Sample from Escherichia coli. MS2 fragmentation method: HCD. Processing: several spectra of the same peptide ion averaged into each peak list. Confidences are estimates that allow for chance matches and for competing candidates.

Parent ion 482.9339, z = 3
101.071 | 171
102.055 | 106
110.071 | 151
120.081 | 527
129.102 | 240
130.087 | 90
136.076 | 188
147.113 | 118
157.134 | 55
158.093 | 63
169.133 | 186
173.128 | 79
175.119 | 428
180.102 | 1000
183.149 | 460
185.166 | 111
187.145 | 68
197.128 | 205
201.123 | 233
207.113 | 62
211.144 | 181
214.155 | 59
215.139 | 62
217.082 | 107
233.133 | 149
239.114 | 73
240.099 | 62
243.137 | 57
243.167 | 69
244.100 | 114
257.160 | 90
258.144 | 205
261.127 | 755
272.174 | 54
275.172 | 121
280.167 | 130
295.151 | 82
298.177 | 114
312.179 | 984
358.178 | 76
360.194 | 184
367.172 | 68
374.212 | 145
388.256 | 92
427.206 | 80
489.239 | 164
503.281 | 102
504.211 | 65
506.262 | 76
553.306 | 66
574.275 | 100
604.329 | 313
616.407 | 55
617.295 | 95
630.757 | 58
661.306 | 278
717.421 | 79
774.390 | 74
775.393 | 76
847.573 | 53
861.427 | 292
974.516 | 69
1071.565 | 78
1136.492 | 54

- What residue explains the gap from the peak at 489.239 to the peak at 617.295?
  A residue mass of 128.059, that of glutamine (Q), matches the observed gap of 128.056.

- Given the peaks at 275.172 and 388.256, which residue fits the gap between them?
  The interval measures 113.084 and matches leucine or isoleucine (L/I), residue mass 113.084.

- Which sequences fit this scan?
  LM[Oxidation]VEQILTDLQK
How sure: 99%

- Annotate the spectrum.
  101.071 imm. Q | 102.055 imm. E | 129.102 y1-H2O | 130.087 y1-NH3 | 147.113 y1 | 197.128 b2-CH4SO | 233.133 a2 | 243.137 y4-H2O²⁺ | 257.160 y2-H2O | 258.144 y2-NH3 | 261.127 b2 | 275.172 y2 | 360.194 b3 | 388.256 y3 | 489.239 b4 | 503.281 y4 | 504.211 int M[Oxidation]VEQ | 553.306 b5-CH4SO | 604.329 y5 | 617.295 b5 | 717.421 y6

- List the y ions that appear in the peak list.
  y1, y2, y3, y4, y5 and y6.

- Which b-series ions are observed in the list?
  b2, b3, b4 and b5.